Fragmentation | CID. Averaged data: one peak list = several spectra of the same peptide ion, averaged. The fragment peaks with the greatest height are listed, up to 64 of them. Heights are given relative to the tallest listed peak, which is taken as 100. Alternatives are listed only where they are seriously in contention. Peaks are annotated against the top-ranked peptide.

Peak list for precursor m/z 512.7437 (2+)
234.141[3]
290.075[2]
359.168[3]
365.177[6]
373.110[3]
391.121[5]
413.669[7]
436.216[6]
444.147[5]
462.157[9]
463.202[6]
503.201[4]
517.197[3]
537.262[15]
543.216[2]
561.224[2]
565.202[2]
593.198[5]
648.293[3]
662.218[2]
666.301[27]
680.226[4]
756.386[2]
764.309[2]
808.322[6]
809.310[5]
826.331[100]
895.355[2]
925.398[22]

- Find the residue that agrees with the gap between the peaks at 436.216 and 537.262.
  The interval measures 101.046 and matches threonine (T), residue mass 101.048.

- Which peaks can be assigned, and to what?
  y2 234.14 | y3 365.18 | y4 436.22 | y5 537.26 | y6 666.30 | y7 826.33 | y7^2+ 413.67 | y8 925.40 | y8^2+ 463.20 | b3 359.17 | y6-18 648.29 | y7-18 808.32 | y7-17 809.31 | internal C(cam)E 290.08 | internal C(cam)ET-18 373.11 | internal C(cam)ET 391.12 | internal C(cam)ETA 462.16

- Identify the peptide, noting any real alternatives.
  VVC(cam)ETAMSK
Confidence: 99%

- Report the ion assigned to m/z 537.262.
  The ion at m/z 537.262 is y5, corresponding to the last 5 residues (TAMSK), charge 1+.

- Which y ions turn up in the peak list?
  y2, y3, y4, y5, y6, y7 and y8.

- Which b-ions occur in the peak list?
  b3.